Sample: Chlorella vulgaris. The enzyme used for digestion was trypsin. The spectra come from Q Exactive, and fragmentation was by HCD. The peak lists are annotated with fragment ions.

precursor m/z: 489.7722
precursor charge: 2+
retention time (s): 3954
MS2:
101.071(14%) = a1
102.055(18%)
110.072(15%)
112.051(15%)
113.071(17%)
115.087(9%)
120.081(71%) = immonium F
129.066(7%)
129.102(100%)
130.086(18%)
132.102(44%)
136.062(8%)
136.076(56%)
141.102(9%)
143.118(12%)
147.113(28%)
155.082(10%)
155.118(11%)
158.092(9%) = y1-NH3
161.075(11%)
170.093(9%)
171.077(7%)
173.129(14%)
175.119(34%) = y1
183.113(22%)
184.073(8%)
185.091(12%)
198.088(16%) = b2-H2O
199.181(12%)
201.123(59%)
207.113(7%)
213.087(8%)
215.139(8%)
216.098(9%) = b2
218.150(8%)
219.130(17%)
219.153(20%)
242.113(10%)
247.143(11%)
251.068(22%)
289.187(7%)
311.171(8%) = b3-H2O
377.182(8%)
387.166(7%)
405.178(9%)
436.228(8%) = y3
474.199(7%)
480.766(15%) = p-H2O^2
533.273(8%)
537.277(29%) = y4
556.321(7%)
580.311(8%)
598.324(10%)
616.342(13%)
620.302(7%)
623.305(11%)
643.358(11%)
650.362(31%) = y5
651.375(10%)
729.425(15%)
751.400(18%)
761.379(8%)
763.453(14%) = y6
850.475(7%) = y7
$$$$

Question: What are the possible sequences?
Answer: QSILTNFR
Conf.: high

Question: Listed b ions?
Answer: b2.

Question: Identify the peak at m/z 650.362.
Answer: The peak at m/z 650.362 is assigned to y5, which represents the last 5 residues (LTNFR), charge 1+.

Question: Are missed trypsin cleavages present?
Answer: Zero.